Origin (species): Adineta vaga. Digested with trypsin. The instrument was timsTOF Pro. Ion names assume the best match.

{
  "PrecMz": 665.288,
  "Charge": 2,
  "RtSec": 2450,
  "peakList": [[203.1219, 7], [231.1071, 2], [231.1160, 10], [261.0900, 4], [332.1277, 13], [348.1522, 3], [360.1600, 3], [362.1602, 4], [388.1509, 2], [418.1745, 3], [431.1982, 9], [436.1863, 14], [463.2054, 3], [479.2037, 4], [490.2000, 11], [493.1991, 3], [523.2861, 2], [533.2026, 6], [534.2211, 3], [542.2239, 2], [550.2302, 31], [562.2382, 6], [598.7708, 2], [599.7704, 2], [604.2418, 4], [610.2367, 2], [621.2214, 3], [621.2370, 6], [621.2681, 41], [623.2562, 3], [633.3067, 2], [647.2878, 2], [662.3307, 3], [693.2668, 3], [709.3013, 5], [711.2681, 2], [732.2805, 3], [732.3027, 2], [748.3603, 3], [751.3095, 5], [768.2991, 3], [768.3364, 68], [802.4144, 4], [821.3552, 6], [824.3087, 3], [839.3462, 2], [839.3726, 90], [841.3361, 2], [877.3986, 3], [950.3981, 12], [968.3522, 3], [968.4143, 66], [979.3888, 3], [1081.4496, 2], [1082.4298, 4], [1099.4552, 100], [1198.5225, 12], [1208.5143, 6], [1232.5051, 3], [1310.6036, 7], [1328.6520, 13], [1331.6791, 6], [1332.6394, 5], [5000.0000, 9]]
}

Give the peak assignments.
436.1863 [y3 +C[+57.0215]EK], 550.2302 [y4 +N], 621.2681 [y5 +A], 768.3364 [y6 +F], 839.3726 [y7 +A], 968.4143 [y8 +E], 1099.4552 [y9 +M], 1198.5225 [y10 +V], 599.7704 [y10²⁺], 231.1160 [b2 +MV], 362.1602 [b3 +M], 562.2382 [b5 +EA], 709.3013 [b6 +F], 418.1745 [y3-H2O], 533.2026 [y4-NH3], 604.2418 [y5-NH3], 751.3095 [y6-NH3], 821.3552 [y7-H2O], 950.3981 [y8-H2O], 1081.4496 [y9-H2O], 1082.4298 [y9-NH3], 203.1219 [a2], 261.0900 [int ME], 332.1277 [int MEA], 360.1600 [int VME], 431.1982 [int VMEA]

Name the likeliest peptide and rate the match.
MVMEAFANC[+57.0215]EK - secure, 99%

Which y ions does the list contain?
y3, y4, y5, y6, y7, y8, y9 and y10.

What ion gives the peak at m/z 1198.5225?
Identity of m/z 1198.5225: y10 - the last 10 residues (VMEAFANCEK), charge 1+.